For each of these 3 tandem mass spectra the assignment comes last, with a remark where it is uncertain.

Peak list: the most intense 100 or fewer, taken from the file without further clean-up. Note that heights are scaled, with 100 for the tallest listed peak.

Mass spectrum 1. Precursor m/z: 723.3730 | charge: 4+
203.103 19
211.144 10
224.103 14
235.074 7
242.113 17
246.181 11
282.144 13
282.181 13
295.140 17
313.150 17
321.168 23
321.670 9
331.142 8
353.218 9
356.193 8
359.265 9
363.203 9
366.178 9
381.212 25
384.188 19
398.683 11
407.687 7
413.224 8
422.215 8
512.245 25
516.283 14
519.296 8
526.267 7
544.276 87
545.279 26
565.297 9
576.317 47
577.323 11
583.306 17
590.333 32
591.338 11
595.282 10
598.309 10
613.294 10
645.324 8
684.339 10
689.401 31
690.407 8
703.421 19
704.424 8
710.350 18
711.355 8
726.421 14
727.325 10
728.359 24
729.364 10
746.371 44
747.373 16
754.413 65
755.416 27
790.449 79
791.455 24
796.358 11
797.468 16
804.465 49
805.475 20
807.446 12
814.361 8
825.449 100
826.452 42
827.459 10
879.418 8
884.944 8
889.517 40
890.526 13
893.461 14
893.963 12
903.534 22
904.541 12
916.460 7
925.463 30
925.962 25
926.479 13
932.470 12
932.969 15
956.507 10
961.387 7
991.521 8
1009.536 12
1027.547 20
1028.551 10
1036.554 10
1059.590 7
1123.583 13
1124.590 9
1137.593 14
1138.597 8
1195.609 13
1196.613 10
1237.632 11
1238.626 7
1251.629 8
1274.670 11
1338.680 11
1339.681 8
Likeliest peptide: TTPPSVYPLAPGSAAQTNSM(ox)VTLGC(pam)LVK
Conf.: more likely than not, 75%
Interpreted peaks:
| m/z | ion |
|---|---|
| 203.103 | b2 |
| 224.103 | internal PGS-H2O |
| 242.113 | internal PGS |
| 246.181 | y2 |
| 282.144 | b3-H2O |
| 282.181 | internal PLA |
| 313.150 | internal APGS |
| 359.265 | y3 |
| 381.212 | internal PPSV |
| 384.188 | internal PGSAA |
| 512.245 | internal PGSAAQ |
| 516.283 | y4-NH3 |
| 544.276 | internal PPSVY |
| 545.279 | internal PPSVY isotope |
| 565.297 | b6-H2O |
| 583.306 | b6 |
| 590.333 | y5 |
| 591.338 | y5 isotope |
| 703.421 | y6 |
| 704.424 | y6 isotope |
| 728.359 | b7-H2O |
| 729.364 | b7-H2O isotope |
| 746.371 | b7 |
| 747.373 | b7 isotope |
| 804.465 | y7 |
| 805.475 | y7 isotope |
| 903.534 | y8 |
| 904.541 | y8 isotope |
| 932.470 | y18++ |
| 932.969 | y18++ isotope |
| 956.507 | b9 |
| 1009.536 | b10-H2O |
| 1027.547 | b10 |
| 1028.551 | b10 isotope |
| 1137.593 | y10 |
| 1138.597 | y10 isotope |
| 1195.609 | y23-NH3++ |

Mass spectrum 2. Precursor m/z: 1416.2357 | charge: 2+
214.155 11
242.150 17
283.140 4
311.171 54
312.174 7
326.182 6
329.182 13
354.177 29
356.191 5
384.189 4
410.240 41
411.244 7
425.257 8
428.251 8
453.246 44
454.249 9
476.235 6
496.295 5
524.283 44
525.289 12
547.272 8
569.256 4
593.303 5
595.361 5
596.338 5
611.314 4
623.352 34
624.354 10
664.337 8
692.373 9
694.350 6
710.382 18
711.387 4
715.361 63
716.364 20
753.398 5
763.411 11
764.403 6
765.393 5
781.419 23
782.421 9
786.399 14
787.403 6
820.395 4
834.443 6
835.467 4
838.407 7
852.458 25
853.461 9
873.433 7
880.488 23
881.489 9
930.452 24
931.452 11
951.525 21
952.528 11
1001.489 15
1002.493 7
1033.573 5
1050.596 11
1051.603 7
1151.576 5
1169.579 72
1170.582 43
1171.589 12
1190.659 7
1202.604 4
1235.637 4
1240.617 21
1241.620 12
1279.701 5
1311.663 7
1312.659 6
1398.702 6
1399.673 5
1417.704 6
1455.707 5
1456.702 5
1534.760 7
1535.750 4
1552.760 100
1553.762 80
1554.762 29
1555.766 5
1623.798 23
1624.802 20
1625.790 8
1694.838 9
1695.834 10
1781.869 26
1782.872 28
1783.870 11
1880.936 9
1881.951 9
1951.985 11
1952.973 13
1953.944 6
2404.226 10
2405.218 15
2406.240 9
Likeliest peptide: (cam)-LASVPAGGAVAVSAAPGSAAPAAGSAPAAAEEK
Conf.: more likely than not, 65%
Interpreted peaks:
| m/z | ion |
|---|---|
| 214.155 | a2 |
| 242.150 | b2 |
| 283.140 | internal PAGG |
| 311.171 | b3-H2O |
| 312.174 | b3-H2O isotope |
| 329.182 | b3 |
| 354.177 | internal PAGGA |
| 384.189 | internal PGSAA |
| 410.240 | b4-H2O |
| 411.244 | b4-H2O isotope |
| 428.251 | b4 |
| 453.246 | internal PAGGAV |
| 454.249 | internal PAGGAV isotope |
| 476.235 | y4 |
| 547.272 | y5 |
| 569.256 | internal PAAAEE |
| 596.338 | b6 |
| 692.373 | b8-H2O |
| 710.382 | b8 |
| 711.387 | b8 isotope |
| 715.361 | y7 |
| 716.364 | y7 isotope |
| 763.411 | b9-H2O |
| 781.419 | b9 |
| 782.421 | b9 isotope |
| 786.399 | y8 |
| 787.403 | y8 isotope |
| 873.433 | y9 |
| 880.488 | b10 |
| 881.489 | b10 isotope |
| 930.452 | y10 |
| 931.452 | y10 isotope |
| 951.525 | b11 |
| 952.528 | b11 isotope |
| 1001.489 | y11 |
| 1002.493 | y11 isotope |
| 1050.596 | b12 |
| 1051.603 | b12 isotope |
| 1151.576 | y13-H2O |
| 1169.579 | y13 |
| 1170.582 | y13 isotope |
| 1171.589 | y13 2nd isotope |
| 1190.659 | b14-H2O |
| 1202.604 | y29++ |
| 1240.617 | y14 |
| 1241.620 | y14 isotope |
| 1279.701 | b15 |
| 1311.663 | y15 |
| 1312.659 | y15 isotope |
| 1455.707 | y17 |
| 1456.702 | y17 isotope |
| 1534.760 | y18-H2O |
| 1535.750 | y18-H2O isotope |
| 1552.760 | y18 |
| 1553.762 | y18 isotope |
| 1554.762 | y18 2nd isotope |
| 1555.766 | y18 3rd isotope |
| 1623.798 | y19 |
| 1624.802 | y19 isotope |
| 1694.838 | y20 |
| 1695.834 | y20 isotope |
| 1781.869 | y21 |
| 1782.872 | y21 isotope |
| 1783.870 | y21 2nd isotope |
| 1880.936 | y22 |
| 1881.951 | y22 isotope |
| 1951.985 | y23 |
| 1952.973 | y23 isotope |
| 2404.226 | y29 |
| 2405.218 | y29 isotope |
| 2406.240 | y29 2nd isotope |

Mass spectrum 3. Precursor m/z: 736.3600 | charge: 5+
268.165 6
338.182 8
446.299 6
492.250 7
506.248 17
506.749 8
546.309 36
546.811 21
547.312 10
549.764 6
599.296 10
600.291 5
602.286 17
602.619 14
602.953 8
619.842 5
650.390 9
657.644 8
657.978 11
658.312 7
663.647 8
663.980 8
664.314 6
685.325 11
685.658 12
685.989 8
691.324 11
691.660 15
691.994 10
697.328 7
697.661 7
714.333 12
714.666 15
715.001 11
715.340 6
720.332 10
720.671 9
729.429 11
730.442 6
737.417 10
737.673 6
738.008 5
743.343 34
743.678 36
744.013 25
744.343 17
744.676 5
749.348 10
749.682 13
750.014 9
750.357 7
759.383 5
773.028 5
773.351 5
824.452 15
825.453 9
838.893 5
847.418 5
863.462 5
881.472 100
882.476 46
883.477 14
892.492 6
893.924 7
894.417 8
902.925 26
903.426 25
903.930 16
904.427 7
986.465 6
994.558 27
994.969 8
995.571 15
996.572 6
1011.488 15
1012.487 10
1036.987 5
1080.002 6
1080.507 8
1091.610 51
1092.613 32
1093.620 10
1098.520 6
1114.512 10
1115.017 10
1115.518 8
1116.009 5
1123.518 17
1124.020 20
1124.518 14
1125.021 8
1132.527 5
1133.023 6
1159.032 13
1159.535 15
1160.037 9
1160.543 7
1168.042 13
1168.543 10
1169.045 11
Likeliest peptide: SHLNFSM(cam)LESPALHC(cam)QPSTSSAFPIGSSGFSLVK
Conf.: less likely, 30%
Lower-ranked matches: SHLNFSMLE(cam)SPALHC(cam)QPSTSSAFPIGSSGFSLVK (less likely, 5%)
Interpreted peaks (top candidate):
| m/z | ion |
|---|---|
| 268.165 | internal PIG |
| 338.182 | b3 |
| 446.299 | y4 |
| 546.309 | y11++ |
| 546.811 | y11++ isotope |
| 547.312 | y11++ 2nd isotope |
| 599.296 | b5 |
| 619.842 | y12++ |
| 650.390 | y6 |
| 824.452 | y8 |
| 825.453 | y8 isotope |
| 863.462 | y9-H2O |
| 881.472 | y9 |
| 882.476 | y9 isotope |
| 883.477 | y9 2nd isotope |
| 994.558 | y10 |
| 994.969 | b17-H2O++ |
| 1091.610 | y11 |
| 1092.613 | y11 isotope |
| 1093.620 | y11 2nd isotope |

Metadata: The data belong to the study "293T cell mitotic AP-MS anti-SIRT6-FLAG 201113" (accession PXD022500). The material is from Homo sapiens. The sample: strain: HEK293T; material: cells; treatment: paclitaxel (mitotic arrest); time: mitosis; medium: DMEM with 10% fetal bovine serum; extract: anti-FLAG immunoprecipitation, in-gel digest. Proteins were proteolysed with trypsin. Acquisition: HCD on Q Exactive HF.